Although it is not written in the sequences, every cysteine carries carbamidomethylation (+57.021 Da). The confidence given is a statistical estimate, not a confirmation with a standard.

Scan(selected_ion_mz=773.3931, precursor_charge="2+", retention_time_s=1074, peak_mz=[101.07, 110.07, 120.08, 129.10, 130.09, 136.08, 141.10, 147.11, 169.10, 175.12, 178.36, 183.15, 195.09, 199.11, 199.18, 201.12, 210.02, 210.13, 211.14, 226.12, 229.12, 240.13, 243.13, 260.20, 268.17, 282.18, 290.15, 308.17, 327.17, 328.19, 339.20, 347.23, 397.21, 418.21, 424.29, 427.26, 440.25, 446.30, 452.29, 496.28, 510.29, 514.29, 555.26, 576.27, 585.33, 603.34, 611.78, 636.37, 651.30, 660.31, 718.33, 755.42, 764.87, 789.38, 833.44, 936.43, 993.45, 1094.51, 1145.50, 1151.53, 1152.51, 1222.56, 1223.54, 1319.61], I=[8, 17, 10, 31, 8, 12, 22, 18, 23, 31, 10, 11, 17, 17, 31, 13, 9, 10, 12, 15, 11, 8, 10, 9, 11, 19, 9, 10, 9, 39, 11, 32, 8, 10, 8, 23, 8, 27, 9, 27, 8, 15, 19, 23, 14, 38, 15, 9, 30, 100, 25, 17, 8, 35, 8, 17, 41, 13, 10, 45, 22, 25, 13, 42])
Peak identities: y1+ +R at 175.12, y2+ +D at 290.15, y3+ +Q at 418.21, y4+ +H at 555.26, y5+ +Y at 718.33, y6+ +A at 789.38, y7+ +F at 936.43, y8+ +G at 993.45, y9+ +T at 1094.51, y10+ +G at 1151.53, y10++ at 576.27, y11+ +A at 1222.56, y11++ at 611.78, y12+ +P at 1319.61, y12++ at 660.31, b5+ at 452.29, y12-H2O++ at 651.30, a2+ at 199.18, a5+ at 424.29, internal PA-CO at 141.10, internal PA at 169.10, internal IP-CO at 183.15, internal IP at 211.14, internal PAG at 226.12, internal IPA at 282.18, internal PAGT at 327.17, internal IPAG at 339.20, immonium Q at 101.07, immonium H at 110.07, immonium F at 120.08, immonium Y at 136.08
Candidate: LIPAGTGFAYHQDR
Confidence in the match: 99%
Precursor error: -1.2 ppm; Matched intensity: 57%; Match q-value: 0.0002; Precursor neutral mass: 1544.772 Da

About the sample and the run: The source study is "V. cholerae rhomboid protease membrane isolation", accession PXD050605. The origin of the sample is Vibrio cholerae O1 biovar El Tor str. N16961. Experimental condition: strain: N16961; material: membrane fraction; fraction: gel band 10. Proteolysis was carried out with trypsin. Note that the instrument was Orbitrap Fusion Lumos.